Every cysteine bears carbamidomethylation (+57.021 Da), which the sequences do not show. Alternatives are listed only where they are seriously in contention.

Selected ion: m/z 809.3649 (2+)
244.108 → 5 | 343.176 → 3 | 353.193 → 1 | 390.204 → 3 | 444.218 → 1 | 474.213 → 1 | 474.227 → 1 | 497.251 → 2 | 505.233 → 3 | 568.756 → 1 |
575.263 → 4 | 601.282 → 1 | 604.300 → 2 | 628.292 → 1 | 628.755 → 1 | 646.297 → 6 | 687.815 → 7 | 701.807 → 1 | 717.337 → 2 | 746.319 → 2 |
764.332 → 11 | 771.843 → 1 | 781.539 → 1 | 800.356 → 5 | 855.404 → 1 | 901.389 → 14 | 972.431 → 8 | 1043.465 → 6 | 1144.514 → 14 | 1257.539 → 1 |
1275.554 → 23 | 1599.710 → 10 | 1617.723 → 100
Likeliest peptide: GWVMTAAHCVDSQR
Confidence in the match: 0.99
Lower-ranked matches: none
Modifications: only the fixed ones; Chemical formula: C67H104N22O21S2; Monoisotopic mass: 1616.7188 Da; Intensity explained: 91%; Cleavages seen: 10 of 13; Neutral mass: 1616.715 Da; Order taken from the database: G1-W2, S12-R14
What each peak is:
244.108 → 5 [b2] | 343.176 → 3 [b3] | 353.193 → 1 [?] | 390.204 → 3 [y3] | 444.218 → 1 [?] | 474.213 → 1 [b4] | 474.227 → 1 [?] | 497.251 → 2 [?] | 505.233 → 3 [y4] | 568.756 → 1 [?] |
575.263 → 4 [b5] | 601.282 → 1 [?] | 604.300 → 2 [y5] | 628.292 → 1 [b6-18] | 628.755 → 1 [?] | 646.297 → 6 [b6] | 687.815 → 7 [y12(2+)] | 701.807 → 1 [?] | 717.337 → 2 [b7] | 746.319 → 2 [y6-18] |
764.332 → 11 [y6] | 771.843 → 1 [y13-18(2+)] | 781.539 → 1 [?] | 800.356 → 5 [p-18(2+)] | 855.404 → 1 [?] | 901.389 → 14 [y7] | 972.431 → 8 [y8] | 1043.465 → 6 [y9] | 1144.514 → 14 [y10] | 1257.539 → 1 [y11-18] |
1275.554 → 23 [y11] | 1599.710 → 10 [?] | 1617.723 → 100 [p]

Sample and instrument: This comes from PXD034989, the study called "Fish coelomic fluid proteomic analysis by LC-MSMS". Digestion enzyme: trypsin. The peptides were measured on timsTOF Pro.